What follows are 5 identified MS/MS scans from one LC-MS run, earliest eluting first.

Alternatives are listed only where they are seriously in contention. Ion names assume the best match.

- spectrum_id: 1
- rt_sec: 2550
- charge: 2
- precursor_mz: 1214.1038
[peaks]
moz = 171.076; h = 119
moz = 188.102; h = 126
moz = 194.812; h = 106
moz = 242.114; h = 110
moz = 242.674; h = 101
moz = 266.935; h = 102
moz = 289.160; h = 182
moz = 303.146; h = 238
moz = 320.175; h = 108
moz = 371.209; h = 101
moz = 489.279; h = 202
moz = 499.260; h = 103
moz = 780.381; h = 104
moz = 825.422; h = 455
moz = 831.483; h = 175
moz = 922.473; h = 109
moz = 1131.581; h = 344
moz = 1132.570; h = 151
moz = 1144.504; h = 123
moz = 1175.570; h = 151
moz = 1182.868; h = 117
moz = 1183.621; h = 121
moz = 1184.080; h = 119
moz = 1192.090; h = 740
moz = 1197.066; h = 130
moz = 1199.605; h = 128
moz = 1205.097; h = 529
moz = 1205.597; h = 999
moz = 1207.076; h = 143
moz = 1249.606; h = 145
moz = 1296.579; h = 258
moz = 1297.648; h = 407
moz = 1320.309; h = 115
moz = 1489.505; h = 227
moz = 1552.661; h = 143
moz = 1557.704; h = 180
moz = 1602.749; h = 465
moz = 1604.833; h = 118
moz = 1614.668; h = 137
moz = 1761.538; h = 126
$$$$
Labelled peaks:
289.160: y3
303.146: b2-NH3
320.175: b2
371.209: y4-NH3
489.279: y5
825.422: b6
831.483: y8
922.473: b7
1131.581: y11
1132.570: y21^2+
1205.097: p-H2O^2+
1205.597: p-NH3^2+
1602.749: y16
Top hit: YRITYQPSTGEGNEQTITVGGR
Probability: 90%
Share of listed intensity explained: 47%; Backbone bonds with an ion: 8 of 21; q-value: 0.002; Protein match: Collagen alpha-1(XII) chain (Col12a1, Q60847)

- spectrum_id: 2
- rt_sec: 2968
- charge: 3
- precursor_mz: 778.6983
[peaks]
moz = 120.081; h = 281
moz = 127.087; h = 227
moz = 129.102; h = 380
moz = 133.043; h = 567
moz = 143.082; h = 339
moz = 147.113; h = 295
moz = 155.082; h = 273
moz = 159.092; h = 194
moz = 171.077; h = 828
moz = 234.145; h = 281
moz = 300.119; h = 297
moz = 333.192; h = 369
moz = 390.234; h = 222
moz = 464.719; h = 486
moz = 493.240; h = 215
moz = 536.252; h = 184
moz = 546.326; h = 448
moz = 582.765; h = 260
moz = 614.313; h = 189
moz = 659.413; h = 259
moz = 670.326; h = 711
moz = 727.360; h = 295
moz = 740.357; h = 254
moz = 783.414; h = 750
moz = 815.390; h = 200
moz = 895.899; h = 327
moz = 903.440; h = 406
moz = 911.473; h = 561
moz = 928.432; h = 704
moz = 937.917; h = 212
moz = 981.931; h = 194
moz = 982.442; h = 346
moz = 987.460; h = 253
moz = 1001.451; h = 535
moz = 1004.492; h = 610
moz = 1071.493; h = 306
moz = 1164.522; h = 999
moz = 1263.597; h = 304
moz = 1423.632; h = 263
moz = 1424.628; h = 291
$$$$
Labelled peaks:
129.102: y1-H2O
133.043: imm(C(cam))
147.113: y1
159.092: imm(W)
333.192: y2
536.252: b9^2+
582.765: y10^2+
670.326: b6
740.357: y19^3+
783.414: b7
903.440: y8
911.473: b8
928.432: b17-NH3^2+
987.460: y9-NH3
1001.451: b18^2+
1004.492: y9
1071.493: b9
1164.522: y10
1263.597: y11
1423.632: y12
1424.628: y12 iso1
Top hit: DNRGNLLQC[+57.0215]VC[+57.0215]TGNGRGEWK
Probability: 90%
Share of listed intensity explained: 61%; Backbone bonds with an ion: 10 of 19; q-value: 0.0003; Protein match: Fibronectin (Fn1, P11276)

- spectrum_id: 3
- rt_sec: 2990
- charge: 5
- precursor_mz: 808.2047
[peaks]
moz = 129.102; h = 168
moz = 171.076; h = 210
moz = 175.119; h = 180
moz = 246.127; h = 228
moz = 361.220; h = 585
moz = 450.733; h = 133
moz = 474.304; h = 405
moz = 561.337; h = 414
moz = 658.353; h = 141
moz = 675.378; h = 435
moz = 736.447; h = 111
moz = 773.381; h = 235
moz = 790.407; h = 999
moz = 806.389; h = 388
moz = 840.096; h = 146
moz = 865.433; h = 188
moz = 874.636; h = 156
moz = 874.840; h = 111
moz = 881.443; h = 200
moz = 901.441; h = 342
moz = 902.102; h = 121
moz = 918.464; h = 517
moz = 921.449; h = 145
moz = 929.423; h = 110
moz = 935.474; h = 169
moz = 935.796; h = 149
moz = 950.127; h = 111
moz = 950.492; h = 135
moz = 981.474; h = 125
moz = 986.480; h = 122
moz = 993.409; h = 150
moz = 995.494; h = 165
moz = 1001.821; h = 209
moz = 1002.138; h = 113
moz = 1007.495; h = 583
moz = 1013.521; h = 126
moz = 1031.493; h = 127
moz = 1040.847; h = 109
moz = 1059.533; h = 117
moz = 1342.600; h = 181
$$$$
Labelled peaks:
175.119: y1
361.220: y3
450.733: y8-H2O^2+
474.304: y4
561.337: y5
658.353: y6-NH3
675.378: y6
773.381: y7-NH3
790.407: y7
881.443: b17^2+
901.441: y8-NH3
918.464: y8
935.474: b26^3+
986.480: b19-H2O^2+
995.494: b19^2+
1007.495: b28^3+
1059.533: b20^2+
Top hit: GDSPASSKPVSINYKTEIDKPSQM[+15.9949]QVTDVQDNSISVR
Probability: 90%
Share of listed intensity explained: 61%; Backbone bonds with an ion: 12 of 36; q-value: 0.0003; Protein match: Fibronectin (Fn1, P11276)

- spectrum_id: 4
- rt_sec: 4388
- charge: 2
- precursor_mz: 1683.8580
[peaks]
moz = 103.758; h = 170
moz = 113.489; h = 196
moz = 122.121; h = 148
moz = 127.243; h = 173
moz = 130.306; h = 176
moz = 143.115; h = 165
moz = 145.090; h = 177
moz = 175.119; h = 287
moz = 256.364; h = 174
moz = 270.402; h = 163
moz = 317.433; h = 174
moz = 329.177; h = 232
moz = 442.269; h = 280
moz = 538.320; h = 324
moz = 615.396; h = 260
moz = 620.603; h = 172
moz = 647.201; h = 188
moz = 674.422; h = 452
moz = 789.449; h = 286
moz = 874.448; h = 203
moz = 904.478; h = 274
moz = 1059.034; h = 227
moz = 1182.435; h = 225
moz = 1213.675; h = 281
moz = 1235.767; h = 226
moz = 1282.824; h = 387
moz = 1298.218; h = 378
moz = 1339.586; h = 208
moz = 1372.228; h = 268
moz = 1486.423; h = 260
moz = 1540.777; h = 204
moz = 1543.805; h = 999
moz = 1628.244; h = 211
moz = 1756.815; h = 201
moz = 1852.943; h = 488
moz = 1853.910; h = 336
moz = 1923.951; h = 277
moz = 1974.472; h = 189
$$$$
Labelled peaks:
175.119: y1
442.269: b4
538.320: b5-NH3
674.422: y6
789.449: y7
904.478: y8
1543.805: y14
1852.943: y17
1923.951: y18
Top hit: QSLILSTSQTTAPDAPPDPTVDQVDDTSIVVR
Probability: 90%
Share of listed intensity explained: 37%; Backbone bonds with an ion: 8 of 31; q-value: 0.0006; Protein match: Fibronectin (Fn1, P11276)

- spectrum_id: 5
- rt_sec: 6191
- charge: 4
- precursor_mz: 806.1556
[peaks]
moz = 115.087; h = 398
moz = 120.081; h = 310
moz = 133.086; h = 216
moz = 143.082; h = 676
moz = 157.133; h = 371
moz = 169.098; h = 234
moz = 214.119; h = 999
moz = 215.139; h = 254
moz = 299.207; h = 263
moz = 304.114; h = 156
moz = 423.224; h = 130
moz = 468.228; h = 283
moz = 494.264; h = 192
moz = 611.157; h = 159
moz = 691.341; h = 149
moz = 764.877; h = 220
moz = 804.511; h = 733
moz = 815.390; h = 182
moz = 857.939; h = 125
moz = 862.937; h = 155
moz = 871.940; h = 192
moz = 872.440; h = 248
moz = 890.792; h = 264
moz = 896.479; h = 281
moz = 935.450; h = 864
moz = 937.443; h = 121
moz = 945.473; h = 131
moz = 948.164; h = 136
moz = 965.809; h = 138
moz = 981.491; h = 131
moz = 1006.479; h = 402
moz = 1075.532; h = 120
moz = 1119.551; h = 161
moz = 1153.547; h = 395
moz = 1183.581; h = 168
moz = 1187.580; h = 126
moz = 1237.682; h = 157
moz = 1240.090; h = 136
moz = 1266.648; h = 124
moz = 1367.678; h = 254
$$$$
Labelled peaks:
115.087: a2
120.081: imm(F)
143.082: b2
169.098: internal AP
214.119: b3
215.139: internal IT
304.114: internal TSD
423.224: y3
468.228: y8^2+
494.264: y4
935.450: y8
965.809: y26^3+
981.491: y17-H2O^2+
1006.479: y9
1075.532: y19^2+
1153.547: y10
1183.581: y21^2+
1266.648: y11
1367.678: y12
Top hit: AAAITSDLLESLGRDGHFTLFAPTNEAFEK
Probability: 90%
Share of listed intensity explained: 58%; Backbone bonds with an ion: 12 of 29; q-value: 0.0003; Protein match: Periostin (Postn, Q62009)

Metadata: Species: Mus musculus. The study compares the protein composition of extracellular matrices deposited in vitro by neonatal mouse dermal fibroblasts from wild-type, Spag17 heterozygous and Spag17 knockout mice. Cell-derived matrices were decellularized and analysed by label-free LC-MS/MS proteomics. Digestion was done with trypsin. Note that the instrument was LTQ Orbitrap Velos.